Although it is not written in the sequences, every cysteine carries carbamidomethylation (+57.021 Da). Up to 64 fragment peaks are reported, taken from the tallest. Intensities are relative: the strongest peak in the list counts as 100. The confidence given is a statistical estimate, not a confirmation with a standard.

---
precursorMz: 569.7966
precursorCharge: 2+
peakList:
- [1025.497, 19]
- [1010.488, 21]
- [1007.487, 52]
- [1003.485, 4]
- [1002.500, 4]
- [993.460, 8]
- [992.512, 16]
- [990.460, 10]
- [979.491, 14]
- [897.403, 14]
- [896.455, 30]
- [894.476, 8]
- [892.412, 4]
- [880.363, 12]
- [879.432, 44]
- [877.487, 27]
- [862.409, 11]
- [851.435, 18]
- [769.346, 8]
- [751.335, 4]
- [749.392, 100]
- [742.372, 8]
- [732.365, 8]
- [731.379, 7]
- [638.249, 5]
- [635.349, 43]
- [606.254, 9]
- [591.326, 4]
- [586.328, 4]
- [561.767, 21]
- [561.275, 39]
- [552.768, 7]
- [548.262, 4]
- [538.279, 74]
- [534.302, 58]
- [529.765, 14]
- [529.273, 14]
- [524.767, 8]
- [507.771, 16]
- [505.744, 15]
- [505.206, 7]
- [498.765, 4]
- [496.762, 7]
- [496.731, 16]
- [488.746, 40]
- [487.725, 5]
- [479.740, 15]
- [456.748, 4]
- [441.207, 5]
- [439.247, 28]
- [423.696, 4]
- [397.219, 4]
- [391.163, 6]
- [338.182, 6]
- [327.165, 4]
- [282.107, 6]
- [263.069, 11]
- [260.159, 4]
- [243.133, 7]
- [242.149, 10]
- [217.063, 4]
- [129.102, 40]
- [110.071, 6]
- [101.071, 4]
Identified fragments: y2 (260.16); y3 (397.22); y6 (769.35); y7 (897.40); y8 (1010.49); y8++ (505.74); b6 (742.37); b7 (879.43); b8 (1007.49); y2-H2O (242.15); y2-NH3 (243.13); y6-H2O (751.34); y8-NH3 (993.46); b7-NH3 (862.41); b8-NH3 (990.46); a7 (851.44); a8 (979.49); imm. Q (101.07); imm. H (110.07)
Candidate peptides:
* KLQEENHQL | 99%
Chemical formula: C48H79N15O17
Calculated monoisotopic mass: 1137.5778 Da
Error: +0.7 ppm
Cleavages seen: 6 of 8
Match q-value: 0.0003
Source protein: RUN and FYVE domain-containing protein 2 (RUFY2, Q8WXA3)
Protein positions: 250-258

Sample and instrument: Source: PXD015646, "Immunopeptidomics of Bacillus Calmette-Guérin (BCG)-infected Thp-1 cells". Experimental condition: organism: Homo sapiens infected with Mycobacterium bovis BCG; strain: THP-1; material: macrophage-like cells (PMA-differentiated); treatment: infection with BCG-GFP; extract: HLA class I-bound peptides (W6/32 immunoprecipitation); fraction: pooled odd HPLC fractions. Proteolytic digestion was not part of the sample preparation. The mass spectrometer was Orbitrap Fusion Lumos.